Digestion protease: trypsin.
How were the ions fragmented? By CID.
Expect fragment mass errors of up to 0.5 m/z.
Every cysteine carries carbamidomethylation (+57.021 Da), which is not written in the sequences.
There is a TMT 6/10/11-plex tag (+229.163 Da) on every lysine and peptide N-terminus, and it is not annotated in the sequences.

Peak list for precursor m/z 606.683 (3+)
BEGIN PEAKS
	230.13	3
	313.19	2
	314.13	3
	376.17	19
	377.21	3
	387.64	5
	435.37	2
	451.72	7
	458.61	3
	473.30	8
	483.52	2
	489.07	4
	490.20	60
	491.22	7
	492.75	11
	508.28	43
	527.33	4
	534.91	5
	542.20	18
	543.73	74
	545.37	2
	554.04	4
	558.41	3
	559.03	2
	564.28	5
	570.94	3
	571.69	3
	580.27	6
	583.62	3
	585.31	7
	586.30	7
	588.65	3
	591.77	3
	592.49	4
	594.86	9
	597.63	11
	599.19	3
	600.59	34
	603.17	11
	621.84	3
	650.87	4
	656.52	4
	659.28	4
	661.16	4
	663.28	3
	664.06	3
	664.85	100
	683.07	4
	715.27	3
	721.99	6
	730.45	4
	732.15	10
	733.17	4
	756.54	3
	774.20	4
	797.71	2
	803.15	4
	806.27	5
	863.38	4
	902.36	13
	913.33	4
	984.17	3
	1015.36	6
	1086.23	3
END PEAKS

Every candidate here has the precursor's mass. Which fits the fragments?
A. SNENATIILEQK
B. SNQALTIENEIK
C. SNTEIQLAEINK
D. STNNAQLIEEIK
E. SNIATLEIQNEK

Option C: SNTEIQLAEINK. Number of matched b and y ions: 1 for A, 6 for B, 11 for C, 2 for D and 1 for E.

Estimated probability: 99%
Peak identities: 664.85 = b10 2+, 543.73 = b8 2+, 490.20 = y2, 508.28 = b7 2+, 600.59 = precursor-H2O 3+, 376.17 = y1, 902.36 = b6, 603.17 = y3, 732.15 = y4, 491.22 = y2 isotope, 1015.36 = b7, 661.16 = b4, 774.20 = b5, 733.17 = y4 isotope, 458.61 = y6 2+, 715.27 = y4-NH3, 377.21 = y1 isotope